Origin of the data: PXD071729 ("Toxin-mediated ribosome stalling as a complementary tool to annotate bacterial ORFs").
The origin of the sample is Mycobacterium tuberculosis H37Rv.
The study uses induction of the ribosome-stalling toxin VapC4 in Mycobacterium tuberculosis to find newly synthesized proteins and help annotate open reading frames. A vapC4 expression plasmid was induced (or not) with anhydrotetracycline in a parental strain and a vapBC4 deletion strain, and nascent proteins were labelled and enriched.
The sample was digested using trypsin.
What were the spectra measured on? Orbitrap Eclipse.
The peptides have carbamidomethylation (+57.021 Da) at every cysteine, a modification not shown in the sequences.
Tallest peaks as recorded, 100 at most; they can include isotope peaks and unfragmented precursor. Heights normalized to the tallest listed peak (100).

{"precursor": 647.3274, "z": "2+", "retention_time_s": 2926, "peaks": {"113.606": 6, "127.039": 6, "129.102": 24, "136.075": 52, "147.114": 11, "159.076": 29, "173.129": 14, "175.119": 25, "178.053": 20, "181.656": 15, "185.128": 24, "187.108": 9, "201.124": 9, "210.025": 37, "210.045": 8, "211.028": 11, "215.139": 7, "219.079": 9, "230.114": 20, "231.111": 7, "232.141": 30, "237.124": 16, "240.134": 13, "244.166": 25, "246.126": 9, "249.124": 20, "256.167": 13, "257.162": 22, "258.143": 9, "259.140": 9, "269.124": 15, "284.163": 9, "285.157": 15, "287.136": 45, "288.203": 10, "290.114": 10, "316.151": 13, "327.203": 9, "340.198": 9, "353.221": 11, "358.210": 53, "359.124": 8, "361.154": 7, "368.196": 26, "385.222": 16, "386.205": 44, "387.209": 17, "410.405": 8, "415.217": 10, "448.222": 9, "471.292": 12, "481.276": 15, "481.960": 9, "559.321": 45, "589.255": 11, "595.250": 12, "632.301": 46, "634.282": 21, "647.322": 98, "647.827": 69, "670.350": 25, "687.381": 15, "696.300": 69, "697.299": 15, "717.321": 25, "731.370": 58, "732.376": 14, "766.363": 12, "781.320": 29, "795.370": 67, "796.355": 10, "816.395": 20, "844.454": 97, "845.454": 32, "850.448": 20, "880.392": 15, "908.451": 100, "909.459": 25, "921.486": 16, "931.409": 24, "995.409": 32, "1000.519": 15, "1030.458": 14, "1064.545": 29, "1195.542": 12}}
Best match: TGAGVLVTM[Oxidation]TDGR, firm
Elemental formula: C52H92N16O20S | Error: +0.6 ppm | Protein's organism: Mycobacterium tuberculosis | Precursor neutral mass: 1292.640 Da
Fragment ions:
mz,ion
908.451,y8
844.454,y8-CH4SO
696.300,y6
795.370,y7
731.370,y7-CH4SO
358.210,a5
632.301,y6-CH4SO
287.136,b4
386.205,b5
845.454,y8-CH4SO M+1
232.141,y2
159.076,b2
1064.545,y10
368.196,b5-H2O
175.119,y1
909.459,y8 M+1
230.114,b3
387.209,b5 M+1
481.276,b6-H2O
697.299,y6 M+1
285.157,int GAGV
269.124,b4-H2O
732.376,y7-CH4SO M+1
595.250,y5
448.222,y4
259.140,a4
Probable second peptide in the scan: VSLDVM[Oxidation]SDEQR (2+), giving b2 187.108, b4 415.217, y5 634.282, y6 781.320, y8 995.409